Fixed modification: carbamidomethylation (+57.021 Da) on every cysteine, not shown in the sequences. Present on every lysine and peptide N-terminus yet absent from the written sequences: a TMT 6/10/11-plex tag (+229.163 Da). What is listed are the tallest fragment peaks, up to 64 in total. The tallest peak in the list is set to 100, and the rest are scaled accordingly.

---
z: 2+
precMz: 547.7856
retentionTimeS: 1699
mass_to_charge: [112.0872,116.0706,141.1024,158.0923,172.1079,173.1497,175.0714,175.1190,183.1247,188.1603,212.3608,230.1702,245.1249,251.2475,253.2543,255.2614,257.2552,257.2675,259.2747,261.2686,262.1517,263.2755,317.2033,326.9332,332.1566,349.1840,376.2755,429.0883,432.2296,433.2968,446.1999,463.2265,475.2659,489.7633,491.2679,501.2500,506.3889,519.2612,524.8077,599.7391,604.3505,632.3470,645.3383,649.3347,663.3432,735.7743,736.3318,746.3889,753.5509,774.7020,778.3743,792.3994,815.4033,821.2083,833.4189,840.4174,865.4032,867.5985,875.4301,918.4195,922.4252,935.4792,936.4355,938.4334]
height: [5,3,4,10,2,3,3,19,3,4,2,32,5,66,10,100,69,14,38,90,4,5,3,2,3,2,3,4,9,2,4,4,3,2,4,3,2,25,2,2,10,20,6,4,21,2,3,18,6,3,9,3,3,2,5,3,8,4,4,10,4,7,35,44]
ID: SDSINSSR (near certain, 99%)
Theoretical neutral mass: 1093.5567 Da | Explained intensity: 28% | Bonds covered: 7 of 7 | Protein match: peptidylprolyl isomerase (MGAL_10B054611, A0A8B6D5D3) | Location: 410-417 | Protein's organism: Mytilus galloprovincialis | Observed mass: 1093.557 Da
Peak identities: imm R-17 (112.09), y1-17 (158.09), y1 (175.12), whole tag (230.17), y2-17 (245.12), y2 (262.15), b1 (317.20), y3-17 (332.16), y3 (349.18), b2 (432.23), y4-17 (446.20), y4 (463.23), a3 (491.27), b3-18 (501.25), b3 (519.26), a4 (604.35), b4 (632.35), y6-18 (645.34), y6 (663.34), b5 (746.39), y7 (778.37), b6-18 (815.40), b6 (833.42)

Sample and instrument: Species of origin: Mytilus galloprovincialis. Sample conditions: run type: fraction series; material: gills; mixed conditions: control, solvent control (acetone) and TDCPP 10 µg/L at 7 and 28 days; extract: high pH reversed-phase peptide fraction; fraction: fraction 1. Digestion was done with trypsin. The instrument in this experiment was LTQ Orbitrap Elite.